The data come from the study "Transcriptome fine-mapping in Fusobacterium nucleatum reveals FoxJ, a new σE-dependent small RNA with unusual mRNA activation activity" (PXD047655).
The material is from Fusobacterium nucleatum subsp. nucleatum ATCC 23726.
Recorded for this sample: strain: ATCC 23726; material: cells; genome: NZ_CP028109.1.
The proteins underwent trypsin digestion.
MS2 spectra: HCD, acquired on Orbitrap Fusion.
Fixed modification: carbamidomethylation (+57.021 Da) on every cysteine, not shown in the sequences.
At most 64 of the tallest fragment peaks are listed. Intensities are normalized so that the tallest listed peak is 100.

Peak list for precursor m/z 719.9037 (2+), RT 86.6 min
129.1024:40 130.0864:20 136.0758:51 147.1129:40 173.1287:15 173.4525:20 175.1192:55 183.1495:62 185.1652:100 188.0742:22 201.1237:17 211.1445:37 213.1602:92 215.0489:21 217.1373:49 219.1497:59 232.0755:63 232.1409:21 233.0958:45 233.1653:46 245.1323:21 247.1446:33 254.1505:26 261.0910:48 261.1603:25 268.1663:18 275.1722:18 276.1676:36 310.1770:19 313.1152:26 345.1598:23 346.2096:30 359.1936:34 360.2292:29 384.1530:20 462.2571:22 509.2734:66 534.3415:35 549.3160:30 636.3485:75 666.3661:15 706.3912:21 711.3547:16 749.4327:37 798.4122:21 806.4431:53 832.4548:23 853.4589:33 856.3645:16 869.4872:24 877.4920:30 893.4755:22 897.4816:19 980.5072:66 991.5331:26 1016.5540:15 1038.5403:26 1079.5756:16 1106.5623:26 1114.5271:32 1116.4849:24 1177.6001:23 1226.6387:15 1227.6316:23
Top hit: LVFVSSPSIYAGAK (0.99)
Mods: none | Precursor mass error: +4.2 ppm | Share of listed intensity explained: 32% | Bonds covered: 9 of 13 | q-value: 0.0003 | From protein: NAD dependent epimerase/dehydratase family protein (HMPREF0397_1015, D5RCT0) | Protein's organism: Fusobacterium nucleatum
Identified fragments:
147.11	y1
275.17	y3
346.21	y4
509.27	y5
806.44	y8
893.48	y9
980.51	y10
1079.58	y11
1226.64	y12
213.16	b2
360.23	b3
129.10	y1-H2O
130.09	y1-NH3
201.12	y2-NH3
185.17	a2
136.08	immonium Y